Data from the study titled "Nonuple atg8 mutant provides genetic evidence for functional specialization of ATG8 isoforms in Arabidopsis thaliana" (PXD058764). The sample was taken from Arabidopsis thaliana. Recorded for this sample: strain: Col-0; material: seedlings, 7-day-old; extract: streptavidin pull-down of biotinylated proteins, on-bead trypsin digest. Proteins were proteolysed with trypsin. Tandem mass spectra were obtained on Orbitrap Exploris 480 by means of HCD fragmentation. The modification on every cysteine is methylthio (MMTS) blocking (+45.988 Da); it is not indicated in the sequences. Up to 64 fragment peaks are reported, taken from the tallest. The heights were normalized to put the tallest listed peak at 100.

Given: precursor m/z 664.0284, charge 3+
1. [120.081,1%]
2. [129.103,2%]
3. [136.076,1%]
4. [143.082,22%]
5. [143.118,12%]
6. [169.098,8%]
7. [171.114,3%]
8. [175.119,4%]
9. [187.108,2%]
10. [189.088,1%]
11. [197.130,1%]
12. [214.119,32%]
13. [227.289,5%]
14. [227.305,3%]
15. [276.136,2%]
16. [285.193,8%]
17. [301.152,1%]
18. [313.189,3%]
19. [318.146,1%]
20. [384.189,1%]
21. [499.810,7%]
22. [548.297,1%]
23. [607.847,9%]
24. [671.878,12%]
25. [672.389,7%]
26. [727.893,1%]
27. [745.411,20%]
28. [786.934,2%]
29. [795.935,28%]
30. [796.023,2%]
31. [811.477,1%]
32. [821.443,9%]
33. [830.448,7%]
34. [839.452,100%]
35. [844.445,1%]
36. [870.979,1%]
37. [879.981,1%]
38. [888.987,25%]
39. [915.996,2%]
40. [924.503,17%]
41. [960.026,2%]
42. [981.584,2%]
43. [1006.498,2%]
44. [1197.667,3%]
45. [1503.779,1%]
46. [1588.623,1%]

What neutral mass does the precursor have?
1989.063 Da, from (m/z − 1.00728) × 3.

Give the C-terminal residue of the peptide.
Arginine, symbol R.

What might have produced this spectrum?
- AAAVSTFQSEGLRPTLVSR, probability 0.99

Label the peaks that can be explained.
120.081 -> imm F | 143.082 -> b2 | 143.118 -> AV-CO internal | 169.098 -> VS-H2O internal | 171.114 -> AV internal | 175.119 -> y1 | 187.108 -> VS internal | 189.088 -> ST internal | 214.119 -> b3 | 276.136 -> FQ internal | 285.193 -> a4 | 313.189 -> b4 | 499.810 -> y9++ | 607.847 -> y11++ | 671.878 -> y12++ | 745.411 -> y13++ | 786.934 -> y14-H2O++ | 795.935 -> y14++ | 811.477 -> y7-NH3 | 830.448 -> y15-H2O++ | 839.452 -> y15++ | 879.981 -> y16-H2O++ | 888.987 -> y16++ | 915.996 -> y17-NH3++ | 924.503 -> y17++ | 960.026 -> y18++ | 981.584 -> y9-NH3 | 1197.667 -> y11-NH3

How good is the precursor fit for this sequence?
The calculated m/z comes out at 664.0287, for an error of -0.5 ppm.